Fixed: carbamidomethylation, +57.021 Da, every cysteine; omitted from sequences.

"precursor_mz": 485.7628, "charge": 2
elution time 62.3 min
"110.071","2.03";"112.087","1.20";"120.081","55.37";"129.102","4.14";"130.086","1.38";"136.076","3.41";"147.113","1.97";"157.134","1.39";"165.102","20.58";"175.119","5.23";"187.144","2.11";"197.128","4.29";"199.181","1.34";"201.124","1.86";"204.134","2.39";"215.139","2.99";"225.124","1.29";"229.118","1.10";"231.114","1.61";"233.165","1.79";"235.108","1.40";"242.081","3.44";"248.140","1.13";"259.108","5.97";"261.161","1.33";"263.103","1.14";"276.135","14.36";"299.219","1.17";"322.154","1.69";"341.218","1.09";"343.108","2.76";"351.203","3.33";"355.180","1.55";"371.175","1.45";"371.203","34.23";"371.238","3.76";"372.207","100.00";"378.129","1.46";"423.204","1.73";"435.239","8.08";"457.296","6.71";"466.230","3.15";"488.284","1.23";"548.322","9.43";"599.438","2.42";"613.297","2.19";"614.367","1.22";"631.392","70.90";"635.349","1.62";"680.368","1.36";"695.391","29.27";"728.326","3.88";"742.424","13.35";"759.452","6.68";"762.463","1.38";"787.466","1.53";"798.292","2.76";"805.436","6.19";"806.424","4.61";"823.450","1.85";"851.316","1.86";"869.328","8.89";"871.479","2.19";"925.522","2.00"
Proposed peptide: FQFILM[+15.9949]R [0.99]
Elemental formula: C46H71N11O10S
Calculated monoisotopic mass: 969.5106 Da
Precursor error: +0.5 ppm
Bond coverage: 6 of 6
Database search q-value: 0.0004
Residues whose order the peaks leave open: none
Labelled peaks:
175.119: y1
322.154: y2
435.239: y3
548.322: y4
695.391: y5
823.450: y6
276.135: b2
423.204: b3
371.238: y3-CH4SO
631.392: y5-CH4SO
759.452: y6-CH4SO
806.424: y6-NH3
259.108: b2-NH3
248.140: a2
112.087: immonium R-NH3
120.081: immonium F

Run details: Digested with trypsin. Measurements were performed with Orbitrap Exploris 480 as the instrument.